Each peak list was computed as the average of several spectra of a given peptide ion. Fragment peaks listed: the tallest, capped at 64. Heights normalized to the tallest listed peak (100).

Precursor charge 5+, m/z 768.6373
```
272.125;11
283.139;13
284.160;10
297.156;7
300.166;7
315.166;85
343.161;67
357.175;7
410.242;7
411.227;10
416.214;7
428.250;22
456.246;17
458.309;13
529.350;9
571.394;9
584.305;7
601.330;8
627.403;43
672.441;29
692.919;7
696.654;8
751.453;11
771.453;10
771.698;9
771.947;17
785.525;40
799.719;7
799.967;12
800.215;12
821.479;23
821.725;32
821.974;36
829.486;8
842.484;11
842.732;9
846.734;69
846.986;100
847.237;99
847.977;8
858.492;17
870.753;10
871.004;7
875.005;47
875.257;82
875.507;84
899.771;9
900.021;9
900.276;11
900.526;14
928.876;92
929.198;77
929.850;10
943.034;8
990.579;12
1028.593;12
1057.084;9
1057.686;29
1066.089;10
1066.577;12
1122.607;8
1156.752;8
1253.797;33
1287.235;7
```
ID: AGDVITSLNGKPISSFAALRAQVGTMPVGSKLTLGLLR
Assignment confidence: good
Other contenders: n/a
Elemental formula: C170H292N48O50S
Calculated mass: 3838.1503 Da
Matched intensity: 30%
Bond coverage: 12 of 37
Protein's organism: Escherichia coli
Peak annotations:
458.309 y4
571.394 y5 +L
672.441 y6 +T
785.525 y7 +L
1156.752 y11
1253.797 y12 +P
627.403 y12++
692.919 y13++ +M
751.453 y22+++
829.486 y24+++ +SF
1287.235 y25++ +S
858.492 y25+++
343.161 b4
456.246 b5 +I
990.579 y19-NH3++
315.166 a4
428.250 a5
272.125 internal-GDV
300.166 internal-NGK
416.214 internal-TSLN

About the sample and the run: Derived from Escherichia coli. MS/MS fragmentation: HCD.